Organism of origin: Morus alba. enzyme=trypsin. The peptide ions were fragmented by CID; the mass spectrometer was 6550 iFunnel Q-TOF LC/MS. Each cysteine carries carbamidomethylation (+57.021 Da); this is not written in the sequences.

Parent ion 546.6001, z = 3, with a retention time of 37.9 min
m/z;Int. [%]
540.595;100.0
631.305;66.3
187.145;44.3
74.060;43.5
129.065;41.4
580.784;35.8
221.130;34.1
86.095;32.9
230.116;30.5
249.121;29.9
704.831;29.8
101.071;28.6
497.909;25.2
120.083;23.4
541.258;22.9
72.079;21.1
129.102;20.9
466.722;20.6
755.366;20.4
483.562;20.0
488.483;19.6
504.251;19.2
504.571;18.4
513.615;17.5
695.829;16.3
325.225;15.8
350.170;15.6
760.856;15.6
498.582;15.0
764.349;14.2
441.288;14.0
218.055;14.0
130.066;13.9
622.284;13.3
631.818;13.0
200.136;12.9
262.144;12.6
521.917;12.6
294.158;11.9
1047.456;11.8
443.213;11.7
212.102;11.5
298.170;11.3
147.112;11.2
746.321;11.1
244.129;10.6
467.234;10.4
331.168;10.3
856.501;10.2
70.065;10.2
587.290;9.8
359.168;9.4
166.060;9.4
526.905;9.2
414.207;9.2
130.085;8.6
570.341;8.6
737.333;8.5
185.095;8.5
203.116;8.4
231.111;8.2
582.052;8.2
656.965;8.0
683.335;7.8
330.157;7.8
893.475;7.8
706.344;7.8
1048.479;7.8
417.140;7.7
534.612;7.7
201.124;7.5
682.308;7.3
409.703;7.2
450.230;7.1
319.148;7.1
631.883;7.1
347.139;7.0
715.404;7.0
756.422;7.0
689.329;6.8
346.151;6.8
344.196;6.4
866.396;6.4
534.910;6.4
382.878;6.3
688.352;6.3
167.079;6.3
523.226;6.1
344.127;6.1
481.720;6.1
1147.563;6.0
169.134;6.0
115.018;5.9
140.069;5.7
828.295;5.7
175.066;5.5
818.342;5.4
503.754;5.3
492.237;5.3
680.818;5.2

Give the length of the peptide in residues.
Residue count: 15.

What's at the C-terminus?
Lysine, K.

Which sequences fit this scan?
#1 GATFTIDCGKPVEDK, 0.99

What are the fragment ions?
[(70.07, "immonium P"), (72.08, "immonium V"), (74.06, "y1++"), (86.10, "immonium L/I"), (101.07, "a2"), (120.08, "immonium F"), (129.07, "b2"), (129.10, "y1-H2O"), (130.09, "y1-NH3"), (147.11, "y1"), (212.10, "b3-H2O"), (221.13, "int. TF-CO"), (230.12, "b3"), (231.11, "int. TF-H2O"), (244.13, "y2-H2O"), (249.12, "int. TF"), (262.14, "y2"), (294.16, "y5++"), (325.23, "int. KPV"), (350.17, "int. TFT"), (359.17, "b4-H2O"), (466.72, "y8++"), (540.60, "parent-H2O+++"), (580.78, "y10++"), (631.31, "y11++"), (695.83, "y12-H2O++"), (704.83, "y12++"), (706.34, "b7"), (715.40, "y6"), (737.33, "b14-H2O++"), (755.37, "y13++")]

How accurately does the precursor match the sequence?
Theoretical m/z = 546.5995, thus error = +1.1 ppm.

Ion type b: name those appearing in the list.
b2, b3 and b7.